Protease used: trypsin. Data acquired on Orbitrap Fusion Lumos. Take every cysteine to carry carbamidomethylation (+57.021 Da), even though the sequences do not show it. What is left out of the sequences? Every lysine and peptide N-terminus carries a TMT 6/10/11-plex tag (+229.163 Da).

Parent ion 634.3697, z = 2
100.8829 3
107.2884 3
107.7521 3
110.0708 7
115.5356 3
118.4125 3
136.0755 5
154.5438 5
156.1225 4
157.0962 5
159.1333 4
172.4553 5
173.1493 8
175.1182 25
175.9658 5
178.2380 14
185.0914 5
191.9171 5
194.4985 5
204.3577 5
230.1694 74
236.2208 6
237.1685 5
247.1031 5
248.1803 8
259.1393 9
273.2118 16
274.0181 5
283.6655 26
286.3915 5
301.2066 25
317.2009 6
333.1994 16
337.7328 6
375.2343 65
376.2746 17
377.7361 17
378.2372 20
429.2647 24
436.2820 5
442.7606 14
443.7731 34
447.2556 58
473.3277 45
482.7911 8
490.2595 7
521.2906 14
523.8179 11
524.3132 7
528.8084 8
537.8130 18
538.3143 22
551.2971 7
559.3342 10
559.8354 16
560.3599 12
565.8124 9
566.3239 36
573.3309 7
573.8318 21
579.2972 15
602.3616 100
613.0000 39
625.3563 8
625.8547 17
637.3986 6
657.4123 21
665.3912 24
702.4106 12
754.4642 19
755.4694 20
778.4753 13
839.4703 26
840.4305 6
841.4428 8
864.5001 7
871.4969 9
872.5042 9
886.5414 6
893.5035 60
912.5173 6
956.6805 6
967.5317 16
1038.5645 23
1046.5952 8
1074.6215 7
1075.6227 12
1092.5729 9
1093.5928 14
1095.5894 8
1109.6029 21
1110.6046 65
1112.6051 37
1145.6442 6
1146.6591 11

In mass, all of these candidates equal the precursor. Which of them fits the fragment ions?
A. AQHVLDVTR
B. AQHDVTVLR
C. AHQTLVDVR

Candidate A: AQHVLDVTR. Counting the matched b and y ions gives 14 for A, 7 for B and 5 for C.

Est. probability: 0.99
Matched peaks:
intact tag 230.1694
y3+ 375.2343
b6+ 893.5035
b6++ 447.2556
b3+ 566.3239
y7+ 839.4703
b1+ 301.2066
y1+ 175.1182
b4+ 665.3912
b2+ 429.2647
precursor-NH3++ 625.8547
a1+ 273.2118
y8+ 967.5317
b4++ 333.1994
b5+ 778.4753
y6+ 702.4106
y2-NH3+ 259.1393
precursor-H2O++ 625.3563
y4+ 490.2595
H immonium 110.0708
a4+ 637.3986
Likely co-fragmented peptide: SKPDTSAPPSPK, 3+, precursor 633.71. Ions: y1+ 376.2746, y2+ 473.3277, y3+ 560.3599, y4+ 657.4123, y5+ 754.4642, b4+ 886.5414, b6+ 1074.6215